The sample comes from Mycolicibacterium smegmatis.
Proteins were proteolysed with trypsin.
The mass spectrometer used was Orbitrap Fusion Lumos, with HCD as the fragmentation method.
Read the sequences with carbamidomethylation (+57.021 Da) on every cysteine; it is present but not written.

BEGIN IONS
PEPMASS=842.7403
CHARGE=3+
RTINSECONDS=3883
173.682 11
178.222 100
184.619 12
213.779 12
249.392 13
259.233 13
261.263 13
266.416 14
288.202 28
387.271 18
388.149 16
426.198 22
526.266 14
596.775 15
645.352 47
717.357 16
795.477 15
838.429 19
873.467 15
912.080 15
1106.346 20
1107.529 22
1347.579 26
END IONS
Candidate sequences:
- EALPQAEVVELDEDDDIEEVLR - 90%
PTMs: none; Calculated mass: 2525.2021 Da; Precursor error: -1.2 ppm; Intensity explained: 35%; Cleavages seen: 6 of 21; From protein: Phosphoesterase PA-phosphatase related protein (MSMEI_0618, I7G3N2); Residues: 227-248; Protein's organism: Mycolicibacterium smegmatis; Measured neutral mass: 2525.199 Da; Order not fixed by the main ion series: E1-V8, V9-L11, D12-D15, D16-I17, L21-R22
What each peak is: 288.202: y2, 387.271: y3, 426.198: internal-PQAE, 645.352: y5, 838.429: b8, 873.467: y7, 1347.579: y11